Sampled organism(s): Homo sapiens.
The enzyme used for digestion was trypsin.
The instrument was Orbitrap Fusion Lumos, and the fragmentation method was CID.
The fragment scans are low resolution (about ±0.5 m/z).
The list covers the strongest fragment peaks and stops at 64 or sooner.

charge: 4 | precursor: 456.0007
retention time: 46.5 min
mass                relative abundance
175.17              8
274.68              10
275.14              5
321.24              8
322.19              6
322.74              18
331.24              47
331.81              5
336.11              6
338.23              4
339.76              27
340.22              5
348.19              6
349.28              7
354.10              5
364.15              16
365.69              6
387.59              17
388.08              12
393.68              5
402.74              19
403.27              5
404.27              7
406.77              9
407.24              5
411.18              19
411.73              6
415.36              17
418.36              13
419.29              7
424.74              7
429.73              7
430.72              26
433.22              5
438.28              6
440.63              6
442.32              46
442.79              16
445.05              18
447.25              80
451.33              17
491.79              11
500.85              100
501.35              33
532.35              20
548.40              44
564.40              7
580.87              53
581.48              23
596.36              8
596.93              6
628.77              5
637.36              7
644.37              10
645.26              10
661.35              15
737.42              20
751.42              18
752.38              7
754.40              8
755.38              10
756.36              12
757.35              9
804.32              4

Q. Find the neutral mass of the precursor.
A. 1819.974 Da, found by subtracting 1.00728 from the m/z and multiplying the difference by 4.

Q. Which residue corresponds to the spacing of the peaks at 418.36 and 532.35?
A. The interval measures 113.99 and matches asparagine (N), residue mass 114.04.

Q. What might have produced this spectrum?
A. [+304.2071]-LNEC[+57.0215]VDHTPK[+304.2071]
Estimated confidence: 99%

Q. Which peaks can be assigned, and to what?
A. 274.68 y2++; 331.24 b3++; 387.59 y7+++; 418.36 b1; 430.72 y8+++; 442.32 y5-H2O++; 451.33 y1; 491.79 y6-H2O++; 500.85 y6++; 532.35 b2; 548.40 y2; 580.87 y7++; 637.36 b8++; 644.37 b3-NH3; 645.26 y8++; 661.35 b3

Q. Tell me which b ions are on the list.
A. b1, b2, b3 and b8.

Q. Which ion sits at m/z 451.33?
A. The identity of the m/z 451.33 peak is y1: the last residue (K), charge 1+.

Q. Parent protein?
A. Glutathione S-transferase omega-1 (GSTO1, P78417), residues 189 to 198.

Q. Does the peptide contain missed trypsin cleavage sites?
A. Count: 0.